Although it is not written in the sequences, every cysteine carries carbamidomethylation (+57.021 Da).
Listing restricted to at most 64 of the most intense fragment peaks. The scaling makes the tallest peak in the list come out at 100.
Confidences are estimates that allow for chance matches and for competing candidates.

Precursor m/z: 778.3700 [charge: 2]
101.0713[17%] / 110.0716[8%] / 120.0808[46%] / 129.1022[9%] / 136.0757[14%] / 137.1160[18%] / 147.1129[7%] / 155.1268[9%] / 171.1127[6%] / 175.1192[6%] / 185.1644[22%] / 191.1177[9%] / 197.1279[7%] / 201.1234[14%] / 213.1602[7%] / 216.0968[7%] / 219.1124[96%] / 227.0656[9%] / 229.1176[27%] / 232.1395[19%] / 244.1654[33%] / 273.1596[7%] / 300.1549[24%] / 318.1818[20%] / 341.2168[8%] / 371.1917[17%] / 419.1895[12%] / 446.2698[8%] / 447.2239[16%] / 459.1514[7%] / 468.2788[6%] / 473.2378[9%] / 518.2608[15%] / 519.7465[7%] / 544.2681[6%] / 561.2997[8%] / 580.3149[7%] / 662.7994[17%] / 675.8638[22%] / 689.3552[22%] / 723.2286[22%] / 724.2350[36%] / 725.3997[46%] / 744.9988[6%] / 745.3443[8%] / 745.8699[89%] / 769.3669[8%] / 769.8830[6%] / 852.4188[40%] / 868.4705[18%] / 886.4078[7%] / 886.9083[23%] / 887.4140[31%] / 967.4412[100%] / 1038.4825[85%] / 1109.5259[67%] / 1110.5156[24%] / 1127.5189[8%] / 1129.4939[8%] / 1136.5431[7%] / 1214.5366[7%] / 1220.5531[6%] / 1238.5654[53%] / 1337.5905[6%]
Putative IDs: {"FAVEAAN[Deamidated]YQDTIGR": "very high, 99%"}
Formula: C68H102N18O24; Calculated monoisotopic mass: 1554.7314 Da; Mass error: -3.8 ppm; Explained intensity: 56%; Protein's organism: Homo sapiens; Neutral mass: 1554.725 Da; Order not fixed by the main ion series: F1-A2, T11-I12
Annotation:
967.4412 y8
219.1124 b2
1038.4825 y9
1109.5259 y10
1238.5654 y11
120.0808 imm(F)
852.4188 y7
229.1176 internal VE
300.1549 internal AVE
689.3552 y6
318.1818 b3
232.1395 y2
371.1917 internal AVEA
101.0713 imm(Q)
447.2239 b4
518.2608 b5
201.1234 internal VE-CO
136.0757 imm(Y)
191.1177 a2
446.2698 y4
769.3669 precursor-H2O++
561.2997 y5
519.7465 y9++
175.1192 y1
1220.5531 y11-H2O
171.1127 internal AV
544.2681 y5-NH3

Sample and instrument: Biological source: Homo sapiens. Tandem mass spectra were obtained by HCD.